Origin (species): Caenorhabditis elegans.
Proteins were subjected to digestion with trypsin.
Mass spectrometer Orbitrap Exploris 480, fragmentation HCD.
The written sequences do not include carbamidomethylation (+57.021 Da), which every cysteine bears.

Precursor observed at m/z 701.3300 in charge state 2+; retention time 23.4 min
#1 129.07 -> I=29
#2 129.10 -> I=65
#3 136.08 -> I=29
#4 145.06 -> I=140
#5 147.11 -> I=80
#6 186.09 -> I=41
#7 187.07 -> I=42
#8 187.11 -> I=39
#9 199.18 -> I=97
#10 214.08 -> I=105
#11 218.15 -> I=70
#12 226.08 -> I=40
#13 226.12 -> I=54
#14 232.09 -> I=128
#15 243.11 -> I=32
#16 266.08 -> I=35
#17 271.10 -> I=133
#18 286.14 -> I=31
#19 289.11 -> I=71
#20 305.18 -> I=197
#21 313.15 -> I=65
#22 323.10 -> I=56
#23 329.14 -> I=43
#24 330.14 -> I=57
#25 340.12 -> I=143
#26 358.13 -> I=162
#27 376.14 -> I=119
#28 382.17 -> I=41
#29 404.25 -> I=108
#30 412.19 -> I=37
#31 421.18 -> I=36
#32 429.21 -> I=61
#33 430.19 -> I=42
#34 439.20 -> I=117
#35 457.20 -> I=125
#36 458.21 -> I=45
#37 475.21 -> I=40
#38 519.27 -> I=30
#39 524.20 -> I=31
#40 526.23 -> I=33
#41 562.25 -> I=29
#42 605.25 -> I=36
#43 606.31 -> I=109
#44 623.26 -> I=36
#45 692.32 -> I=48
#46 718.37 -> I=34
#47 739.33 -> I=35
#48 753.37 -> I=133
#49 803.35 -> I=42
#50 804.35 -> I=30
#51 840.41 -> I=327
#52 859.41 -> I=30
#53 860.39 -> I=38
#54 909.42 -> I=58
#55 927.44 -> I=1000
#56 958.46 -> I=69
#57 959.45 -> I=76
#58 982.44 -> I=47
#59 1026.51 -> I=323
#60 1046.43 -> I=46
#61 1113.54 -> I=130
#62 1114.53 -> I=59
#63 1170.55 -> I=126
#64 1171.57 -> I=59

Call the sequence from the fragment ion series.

Taking the precursor at m/z 701.3300 with its charge of 2+, we get a neutral mass of 1400.645 Da.

y fragments, read from the C-terminus, starting with one water and one proton (19.018):
y1 147.11: +128.09 = K
y2 218.15: +71.04 = A
y3 305.18: +87.03 = S
y4 404.25: +99.07 = V
y5 519.27: +115.02 = D
y6 606.31: +87.04 = S
y7 753.37: +147.06 = F
y8 840.41: +87.04 = S
y9 927.44: +87.03 = S
y10 1026.51: +99.07 = V
y11 1113.54: +87.03 = S
y12 1170.55: +57.01 = G
Gap between the last y ion and the whole peptide (MH+): 231.10 = a gap, left open

b series from the N-terminal end, starting value H+ (1.007):
b2 145.06: +144.05 = a gap that fits G + S (order open)
b3 232.09: +87.03 = S
b4 289.11: +57.02 = G
b5 376.14: +87.03 = S
b6 475.21: +99.07 = V
b7 562.25: +87.04 = S

Sequence with mass gaps: <144.05>SGSVSSFSDVSAK.

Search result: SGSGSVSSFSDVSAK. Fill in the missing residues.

144.05 = SG (calculated 144.053)
Total: 1400.642 Da calculated, 1400.645 Da from the precursor.

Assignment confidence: 99%
Matched peaks: 129.10 [y1-H2O] | 145.06 [b2] | 147.11 [y1] | 187.11 [internal SV] | 214.08 [b3-H2O] | 218.15 [y2] | 232.09 [b3] | 271.10 [b4-H2O] | 289.11 [b4] | 305.18 [y3] | 358.13 [b5-H2O] | 376.14 [b5] | 404.25 [y4] | 457.20 [b6-H2O] | 475.21 [b6] | 519.27 [y5] | 562.25 [b7] | 606.31 [y6] | 692.32 [p-H2O++] | 753.37 [y7] | 840.41 [y8] | 909.42 [y9-H2O] | 927.44 [y9] | 1026.51 [y10] | 1113.54 [y11] | 1170.55 [y12]